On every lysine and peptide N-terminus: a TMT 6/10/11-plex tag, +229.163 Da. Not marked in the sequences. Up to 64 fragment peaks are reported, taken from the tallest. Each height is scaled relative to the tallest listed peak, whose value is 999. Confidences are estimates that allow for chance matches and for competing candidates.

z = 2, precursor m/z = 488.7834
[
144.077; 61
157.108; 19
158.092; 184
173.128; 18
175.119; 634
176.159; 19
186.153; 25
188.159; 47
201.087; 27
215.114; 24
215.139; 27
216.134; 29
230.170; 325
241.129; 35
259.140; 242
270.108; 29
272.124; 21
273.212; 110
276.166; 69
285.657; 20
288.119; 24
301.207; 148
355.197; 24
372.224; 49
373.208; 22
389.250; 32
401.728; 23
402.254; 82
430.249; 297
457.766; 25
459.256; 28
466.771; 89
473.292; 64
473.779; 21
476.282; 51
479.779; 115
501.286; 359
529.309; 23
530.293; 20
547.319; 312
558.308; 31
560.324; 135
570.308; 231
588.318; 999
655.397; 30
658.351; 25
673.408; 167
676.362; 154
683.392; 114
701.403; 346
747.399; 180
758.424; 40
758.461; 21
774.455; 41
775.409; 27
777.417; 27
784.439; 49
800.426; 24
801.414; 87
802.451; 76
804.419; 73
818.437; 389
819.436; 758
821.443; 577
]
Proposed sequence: AEASLTR
Confidence: very strong
Next best: none
Chemical formula: C38[13C]4H74N11[15N]O14; Calculated mass: 975.5552 Da; Cleavages seen: 6 of 6; Precursor neutral mass: 975.552 Da; Order taken from the database: none
Annotated peaks:
y(1)-H2O: 157.11
y(1)-NH3: 158.09
y(1): 175.12
internal EA: 201.09
internal LT: 215.14
tag ion: 230.17
y(2)-NH3: 259.14
internal EAS-H2O: 270.11
a(1): 273.21
y(2): 276.17
internal EAS: 288.12
b(1): 301.21
y(3)-NH3: 372.22
internal ASLT: 373.21
y(3): 389.25
a(2): 402.25
b(2): 430.25
y(4)-NH3: 459.26
a(3): 473.29
y(4): 476.28
parent-H2O++: 479.78
b(3): 501.29
y(5)-H2O: 529.31
y(5)-NH3: 530.29
y(5): 547.32
a(4): 560.32
b(4)-H2O: 570.31
b(4): 588.32
y(6)-H2O: 658.35
a(5): 673.41
y(6): 676.36
b(5)-H2O: 683.39
b(5): 701.40
a(6): 774.46
b(6)-H2O: 784.44
b(6): 802.45

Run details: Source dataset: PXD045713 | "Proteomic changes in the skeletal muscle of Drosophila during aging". Origin (species): Drosophila melanogaster. The sample: run type: fraction series; strain: w1118; material: thorax (skeletal muscle), male; mixed conditions: age 1 week and 8 weeks; fraction: 5. The digesting enzyme was trypsin. Mass spectrometer Orbitrap Fusion, fragmentation HCD.